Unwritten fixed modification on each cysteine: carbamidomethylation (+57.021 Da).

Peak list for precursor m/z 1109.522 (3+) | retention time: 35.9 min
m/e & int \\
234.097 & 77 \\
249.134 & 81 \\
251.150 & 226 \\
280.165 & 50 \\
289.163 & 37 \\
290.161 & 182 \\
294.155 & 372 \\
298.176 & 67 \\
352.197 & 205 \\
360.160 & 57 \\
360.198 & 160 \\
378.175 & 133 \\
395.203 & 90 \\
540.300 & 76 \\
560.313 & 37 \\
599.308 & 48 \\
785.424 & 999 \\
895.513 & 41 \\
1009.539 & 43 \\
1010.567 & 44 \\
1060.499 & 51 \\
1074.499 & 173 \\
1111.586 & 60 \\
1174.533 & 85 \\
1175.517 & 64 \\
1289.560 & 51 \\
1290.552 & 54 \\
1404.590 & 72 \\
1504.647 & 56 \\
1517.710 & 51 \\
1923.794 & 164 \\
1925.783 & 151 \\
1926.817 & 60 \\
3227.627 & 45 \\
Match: [Carbamyl]-HLTPVTLELGGKNPCYVDDNCDPQTVANR
Confidence in the match: fairly confident, 90%
Mods: carbamylation on the N-terminus; Elemental formula: C139H220N42O49S2
Labelled peaks: 289.163 is y2+, 360.198 is y3+, 560.313 is y5+, 785.424 is y7+, 1060.499 is y9+, 1174.533 is y10+, 1289.560 is y11+, 1404.590 is y12+, 1923.794 is y16+, 294.155 is b2+, 395.203 is b3+, 280.165 is internal-TPV-H2O, 298.176 is internal-TPV, 540.300 is internal-PVTLE

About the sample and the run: This sample is of Homo sapiens origin. The sample: material: lung tissue; clinical group: lung squamous cell carcinoma tumor; method: label-free LC-MS/MS, Q Exactive, basic reversed-phase fractionation; fraction: bRPLC fraction 07. Proteins were cut into peptides with trypsin. Frag. method: HCD.